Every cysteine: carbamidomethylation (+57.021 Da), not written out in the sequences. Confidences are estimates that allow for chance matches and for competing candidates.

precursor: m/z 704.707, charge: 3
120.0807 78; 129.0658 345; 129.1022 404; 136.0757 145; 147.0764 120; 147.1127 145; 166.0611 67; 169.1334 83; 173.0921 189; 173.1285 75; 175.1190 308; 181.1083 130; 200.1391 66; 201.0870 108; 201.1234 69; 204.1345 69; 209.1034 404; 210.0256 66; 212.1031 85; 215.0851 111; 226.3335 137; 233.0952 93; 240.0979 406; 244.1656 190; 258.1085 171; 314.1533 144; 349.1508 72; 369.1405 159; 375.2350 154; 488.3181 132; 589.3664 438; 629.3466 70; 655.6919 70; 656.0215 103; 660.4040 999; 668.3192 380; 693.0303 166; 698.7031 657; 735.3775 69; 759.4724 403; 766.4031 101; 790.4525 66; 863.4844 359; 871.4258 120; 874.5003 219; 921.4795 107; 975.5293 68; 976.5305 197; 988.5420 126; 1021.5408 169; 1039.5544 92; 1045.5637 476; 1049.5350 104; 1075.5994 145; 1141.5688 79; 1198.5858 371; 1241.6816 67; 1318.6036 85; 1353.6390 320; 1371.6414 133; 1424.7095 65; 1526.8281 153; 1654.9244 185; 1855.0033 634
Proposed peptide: EQEAKREPVGNDVATILSR (very strong, 99%)
Molecular formula: C88H150N28O32
Theoretical neutral mass: 2111.0971 Da
Matched intensity: 60%
Precursor neutral mass: 2111.099 Da
Assignments:
173.0921,int(AT)
173.1285,int(LS-CO)
175.1190,y1
200.1391,int(AK)
201.0870,int(EA)
201.1234,int(LS)
240.0979,b2-H2O
258.1085,b2
369.1405,b3-H2O
375.2350,y3
488.3181,y4
589.3664,y5
660.4040,y6
668.3192,b12-H2O 2+
698.7031,precursor-H2O 3+
759.4724,y7
863.4844,y16 2+
871.4258,b7
874.5003,y8
988.5420,y9
1045.5637,y10
1049.5350,b9-H2O
1241.6816,y12
1353.6390,b12
1526.8281,y14
1654.9244,y15
1855.0033,y17

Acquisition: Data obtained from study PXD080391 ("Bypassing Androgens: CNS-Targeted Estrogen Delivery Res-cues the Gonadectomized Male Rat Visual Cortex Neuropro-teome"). The sample originates from Rattus norvegicus. The study asks how androgen deprivation by orchiectomy changes the visual cortex proteome of male Brown Norway rats. It also tests whether brain-targeted estradiol delivery from DHED prodrug eye drops reverses these changes. The discovery comparison is intact (naive) versus orchiectomized rats, n=5 each; a second set compares orchiectomized rats given DHED or vehicle eye drops for 21 days. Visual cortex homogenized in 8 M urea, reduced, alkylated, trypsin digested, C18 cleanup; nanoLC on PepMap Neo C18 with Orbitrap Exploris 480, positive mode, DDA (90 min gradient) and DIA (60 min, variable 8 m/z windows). The sample: strain: Brown Norway; material: visual cortex; treatment: orchiectomy. Digestion enzyme: trypsin. The instrument used was Orbitrap Exploris 480.